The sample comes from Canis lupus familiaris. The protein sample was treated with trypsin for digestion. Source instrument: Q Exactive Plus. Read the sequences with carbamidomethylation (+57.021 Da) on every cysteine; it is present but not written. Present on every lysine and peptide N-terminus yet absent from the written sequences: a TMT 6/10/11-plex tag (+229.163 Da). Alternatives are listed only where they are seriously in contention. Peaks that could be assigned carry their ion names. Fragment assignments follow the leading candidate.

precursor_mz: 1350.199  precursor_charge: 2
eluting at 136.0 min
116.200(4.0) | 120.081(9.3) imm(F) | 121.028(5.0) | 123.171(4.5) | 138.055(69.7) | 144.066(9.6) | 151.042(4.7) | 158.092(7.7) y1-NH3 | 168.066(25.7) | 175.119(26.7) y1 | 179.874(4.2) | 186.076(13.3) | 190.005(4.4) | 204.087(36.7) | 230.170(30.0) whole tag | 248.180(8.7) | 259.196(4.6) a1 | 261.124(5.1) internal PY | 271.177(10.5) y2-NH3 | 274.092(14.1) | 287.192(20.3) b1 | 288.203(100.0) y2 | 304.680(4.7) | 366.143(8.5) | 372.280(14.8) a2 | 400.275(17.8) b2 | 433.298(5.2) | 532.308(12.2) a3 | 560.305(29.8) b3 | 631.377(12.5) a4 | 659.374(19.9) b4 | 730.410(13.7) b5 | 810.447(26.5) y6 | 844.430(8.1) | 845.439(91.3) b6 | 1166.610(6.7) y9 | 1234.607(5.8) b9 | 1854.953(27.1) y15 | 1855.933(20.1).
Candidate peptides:
* GICVADPYEVTVLQDFFIDLR: 0.99
Intensity explained: 66%
Bond coverage: 11 of 20
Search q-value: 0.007
Source protein: Complement C3 (C3, A0A8C0NYP3)
Residues: 864-884
Taxon: Canis lupus
Order not fixed by the main ion series: P7-E9, V10-V12, L13-D15, F16-D19